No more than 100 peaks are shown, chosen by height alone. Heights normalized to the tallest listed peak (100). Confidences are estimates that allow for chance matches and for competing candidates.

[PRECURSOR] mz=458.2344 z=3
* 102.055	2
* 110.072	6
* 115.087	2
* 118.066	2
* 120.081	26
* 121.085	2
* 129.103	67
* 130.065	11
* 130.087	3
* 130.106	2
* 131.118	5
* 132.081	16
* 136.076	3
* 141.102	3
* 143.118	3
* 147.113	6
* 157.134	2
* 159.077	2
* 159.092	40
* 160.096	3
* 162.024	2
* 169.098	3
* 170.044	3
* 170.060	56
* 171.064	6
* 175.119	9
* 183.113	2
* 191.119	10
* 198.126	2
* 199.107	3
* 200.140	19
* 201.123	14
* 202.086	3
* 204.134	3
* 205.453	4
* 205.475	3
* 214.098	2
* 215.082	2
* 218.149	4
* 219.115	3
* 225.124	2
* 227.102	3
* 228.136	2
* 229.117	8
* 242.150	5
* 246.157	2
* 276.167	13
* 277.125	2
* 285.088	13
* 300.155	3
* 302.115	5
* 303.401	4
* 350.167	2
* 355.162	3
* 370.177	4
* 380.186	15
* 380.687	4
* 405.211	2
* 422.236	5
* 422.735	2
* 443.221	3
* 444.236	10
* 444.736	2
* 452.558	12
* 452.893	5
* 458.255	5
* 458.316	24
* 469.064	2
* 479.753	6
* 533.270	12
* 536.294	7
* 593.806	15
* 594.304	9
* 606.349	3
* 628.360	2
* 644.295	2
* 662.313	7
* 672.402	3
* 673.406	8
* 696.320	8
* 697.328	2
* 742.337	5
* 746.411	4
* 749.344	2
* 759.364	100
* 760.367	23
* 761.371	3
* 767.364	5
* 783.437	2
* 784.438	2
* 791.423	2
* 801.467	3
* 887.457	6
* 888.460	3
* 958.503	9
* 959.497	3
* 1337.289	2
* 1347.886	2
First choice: WDIAKPEQETR [near certain, 99%]
Modifications: none | Mass error: +2.2 ppm | Cleavages seen: 10 of 10 | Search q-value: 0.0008 | Order not fixed by the main ion series: none
What each peak is:
- imm. E, 102.055
- imm. W, 159.092
- imm. W 13C, 160.096
- y1, 175.119
- int PE-CO, 199.107
- int AK, 200.140
- int DI-CO, 201.123
- int PE, 227.102
- int DI, 229.117
- y2, 276.167
- int DIA, 300.155
- b2, 302.115
- int PEQ, 355.162
- y6²⁺, 380.186
- y6²⁺ 13C, 380.687
- y3, 405.211
- y7²⁺, 444.236
- y7²⁺ 13C, 444.736
- precursor-NH3³⁺, 452.558
- precursor-NH3³⁺ 13C, 452.893
- y8²⁺, 479.753
- y4, 533.270
- y9²⁺, 536.294
- y10²⁺, 593.806
- y10²⁺ 13C, 594.304
- y5-H2O, 644.295
- y5, 662.313
- y6-NH3, 742.337
- y6, 759.364
- y6 13C, 760.367
- y6 13C2, 761.371
- y7, 887.457
- y7 13C, 888.460
- y8, 958.503

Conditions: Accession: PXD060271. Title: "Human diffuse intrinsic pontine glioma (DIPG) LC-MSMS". Organism of origin: Homo sapiens. Recorded for this sample: material: cells; extract: anti-Flag immunoprecipitation. Protease: trypsin. Spectra were recorded on Q Exactive HF using HCD fragmentation.